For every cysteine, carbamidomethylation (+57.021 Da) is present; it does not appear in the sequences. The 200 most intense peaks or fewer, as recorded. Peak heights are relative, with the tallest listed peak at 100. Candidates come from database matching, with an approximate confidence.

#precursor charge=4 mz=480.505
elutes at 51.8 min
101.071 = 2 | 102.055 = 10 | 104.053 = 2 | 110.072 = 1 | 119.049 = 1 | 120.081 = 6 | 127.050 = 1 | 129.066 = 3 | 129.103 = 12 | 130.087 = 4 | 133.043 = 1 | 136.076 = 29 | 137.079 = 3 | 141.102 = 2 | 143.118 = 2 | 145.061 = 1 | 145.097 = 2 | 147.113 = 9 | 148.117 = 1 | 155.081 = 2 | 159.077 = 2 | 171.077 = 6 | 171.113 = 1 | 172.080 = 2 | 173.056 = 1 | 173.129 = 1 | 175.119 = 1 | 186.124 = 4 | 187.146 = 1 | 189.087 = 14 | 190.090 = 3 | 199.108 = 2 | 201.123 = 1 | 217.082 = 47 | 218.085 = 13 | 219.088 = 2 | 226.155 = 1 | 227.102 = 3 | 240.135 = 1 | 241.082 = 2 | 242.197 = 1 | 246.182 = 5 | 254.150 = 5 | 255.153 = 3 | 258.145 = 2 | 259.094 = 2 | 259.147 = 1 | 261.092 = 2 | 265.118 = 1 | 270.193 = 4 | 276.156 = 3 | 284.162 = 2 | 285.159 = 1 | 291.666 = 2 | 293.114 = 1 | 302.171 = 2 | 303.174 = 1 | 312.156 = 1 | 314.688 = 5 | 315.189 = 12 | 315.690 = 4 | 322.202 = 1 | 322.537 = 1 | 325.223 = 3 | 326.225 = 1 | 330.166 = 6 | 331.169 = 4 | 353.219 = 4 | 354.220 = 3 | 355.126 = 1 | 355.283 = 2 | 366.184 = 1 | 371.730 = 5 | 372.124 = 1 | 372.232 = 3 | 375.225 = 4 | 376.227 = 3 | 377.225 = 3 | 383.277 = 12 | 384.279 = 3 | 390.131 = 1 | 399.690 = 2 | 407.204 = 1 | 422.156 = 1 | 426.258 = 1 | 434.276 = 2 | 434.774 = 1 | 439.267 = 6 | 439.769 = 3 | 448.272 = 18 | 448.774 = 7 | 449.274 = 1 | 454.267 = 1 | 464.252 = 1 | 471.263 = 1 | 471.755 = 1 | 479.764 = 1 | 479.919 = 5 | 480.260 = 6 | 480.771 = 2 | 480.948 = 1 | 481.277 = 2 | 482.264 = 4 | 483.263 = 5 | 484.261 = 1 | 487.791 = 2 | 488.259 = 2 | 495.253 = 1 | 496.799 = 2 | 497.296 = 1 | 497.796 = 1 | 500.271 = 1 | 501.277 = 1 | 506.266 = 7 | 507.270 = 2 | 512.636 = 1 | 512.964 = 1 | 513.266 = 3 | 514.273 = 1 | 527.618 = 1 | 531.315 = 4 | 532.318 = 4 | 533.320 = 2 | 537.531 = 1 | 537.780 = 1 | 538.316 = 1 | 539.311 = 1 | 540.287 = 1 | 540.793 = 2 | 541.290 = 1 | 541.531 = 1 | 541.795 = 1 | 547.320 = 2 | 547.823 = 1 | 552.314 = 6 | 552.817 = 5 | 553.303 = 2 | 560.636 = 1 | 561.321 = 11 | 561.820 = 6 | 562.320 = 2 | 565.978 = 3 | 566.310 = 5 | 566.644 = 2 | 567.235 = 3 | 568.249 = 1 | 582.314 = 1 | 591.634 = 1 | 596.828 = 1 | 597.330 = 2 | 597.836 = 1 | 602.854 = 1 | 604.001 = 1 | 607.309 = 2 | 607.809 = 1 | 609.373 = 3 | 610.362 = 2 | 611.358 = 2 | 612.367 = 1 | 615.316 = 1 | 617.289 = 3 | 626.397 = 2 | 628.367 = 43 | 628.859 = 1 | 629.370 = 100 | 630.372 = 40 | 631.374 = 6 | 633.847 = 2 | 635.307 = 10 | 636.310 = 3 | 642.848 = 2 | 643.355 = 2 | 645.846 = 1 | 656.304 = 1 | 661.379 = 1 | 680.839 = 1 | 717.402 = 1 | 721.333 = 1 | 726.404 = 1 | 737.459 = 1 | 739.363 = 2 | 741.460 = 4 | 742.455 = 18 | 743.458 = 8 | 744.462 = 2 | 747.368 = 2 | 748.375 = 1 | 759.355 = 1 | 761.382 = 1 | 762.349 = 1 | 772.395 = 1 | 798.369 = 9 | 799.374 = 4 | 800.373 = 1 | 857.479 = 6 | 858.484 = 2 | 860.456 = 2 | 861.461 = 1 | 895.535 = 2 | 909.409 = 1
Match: RLLPEKGTPEYEEMVK
Match probability: 99%
Calculated mass: 1917.9870 Da
Bond coverage: 11 of 15
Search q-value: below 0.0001
Observed mass: 1917.991 Da
Order not shown by the fragments: R1-L2, P4-E5, K6-T8
Fragment assignments: y1 at 147.113, y2 at 246.182, y3 at 377.225, y4 at 506.266, y5 at 635.307, y6 at 798.369, y6(2+) at 399.690, b2 at 270.193, b3 at 383.277, b5 at 609.373, b8 at 895.535, b8(2+) at 448.272, b9(2+) at 496.799, b10(2+) at 561.321, b11(2+) at 642.848, b15(3+) at 591.634, y1-H2O at 129.103, y1-NH3 at 130.087, y4-H2O at 488.259, y7-H2O at 909.409, b8-H2O(2+) at 439.267, b9-H2O(2+) at 487.791, b10-H2O(2+) at 552.314, b11-H2O(2+) at 633.847, a2 at 242.197, a3 at 355.283, int. EEM-H2O at 372.124, int. EEM at 390.131, int. EYE at 422.156, int. PEKGT at 513.266, imm. E at 102.055, imm. M at 104.053, imm. Y at 136.076, imm. Y isotope at 137.079, y1 isotope at 148.117, b3 isotope at 384.279, b8-H2O(2+) isotope at 439.769, b8(2+) isotope at 448.774, b8(2+) 2nd isotope at 449.274, b9(2+) isotope at 497.296, b9(2+) 2nd isotope at 497.796, y4 isotope at 507.270, int. PEKGT isotope at 514.273, b10-H2O(2+) isotope at 552.817, b10(2+) isotope at 561.820, b10(2+) 2nd isotope at 562.320, y5 isotope at 636.310, b11(2+) isotope at 643.355, y6 isotope at 799.374, y6 2nd isotope at 800.373
Another precursor seems to contribute: TDIPGVVEK/2 at m/z 479.27, with b2 at 217.082, y2 at 276.156, b3 at 330.166, y3 at 375.225, y5 at 531.315, y6 at 628.367

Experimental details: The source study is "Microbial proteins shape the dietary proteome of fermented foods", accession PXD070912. Bead-beating lysis in 5% SDS, S-Trap digestion with trypsin, 1 µg peptides on 75 cm PepMap C18 nanoLC, 140 min gradient, Orbitrap Exploris 480 DDA top-15. Sample conditions: material: tempeh; extract: SDS lysate, S-Trap tryptic peptides. Enzyme: trypsin. Fragmentation by HCD; spectra measured on Orbitrap Exploris 480.